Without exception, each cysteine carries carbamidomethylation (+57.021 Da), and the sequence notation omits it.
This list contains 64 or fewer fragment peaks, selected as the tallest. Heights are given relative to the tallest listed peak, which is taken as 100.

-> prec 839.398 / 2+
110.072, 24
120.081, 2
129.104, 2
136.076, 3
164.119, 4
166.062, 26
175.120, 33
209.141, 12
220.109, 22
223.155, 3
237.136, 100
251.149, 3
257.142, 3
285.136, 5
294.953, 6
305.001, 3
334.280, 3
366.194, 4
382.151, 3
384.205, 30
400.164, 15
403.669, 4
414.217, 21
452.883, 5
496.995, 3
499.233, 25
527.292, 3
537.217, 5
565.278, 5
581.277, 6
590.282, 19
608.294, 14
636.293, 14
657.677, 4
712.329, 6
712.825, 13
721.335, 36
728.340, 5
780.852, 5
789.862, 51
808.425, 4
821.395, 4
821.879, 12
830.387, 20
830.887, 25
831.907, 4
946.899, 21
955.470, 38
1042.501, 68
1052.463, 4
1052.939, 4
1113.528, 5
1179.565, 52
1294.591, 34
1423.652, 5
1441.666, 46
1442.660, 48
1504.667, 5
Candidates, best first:
- VHFDHSGGLYQFDR (near certain, 99%)
Modified residues: none; Formula: C76H104N22O22; Monoisotopic mass: 1676.7696 Da; Intensity explained: 81%; Bond coverage: 9 of 13; Protein's organism: Homo sapiens; Neutral mass: 1676.781 Da
Labelled peaks: H immonium 110.072, F immonium 120.081, Y immonium 136.076, y1 175.120, a2 209.141, b2 237.136, internal-HF-CO 257.142, internal-HF 285.136, b3-H2O 366.194, b3 384.205, internal-HFD 400.164, b4 499.233, y4 565.278, y10-H2O 2+ 581.277, y10 2+ 590.282, a5 608.294, b5 636.293, y12-H2O 2+ 712.329, y12-NH3 2+ 712.825, y12 2+ 721.335, y5 728.340, y13-H2O 2+ 780.852, y13 2+ 789.862, p-H2O 2+ 830.387, p-NH3 2+ 830.887, y8 955.470, y9 1042.501, b10 1113.528, y10 1179.565, y11 1294.591, y12-H2O 1423.652, y12 1441.666, y12 isotope 1442.660

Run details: The sample was prepared from Homo sapiens. Ion dissociation was performed by HCD.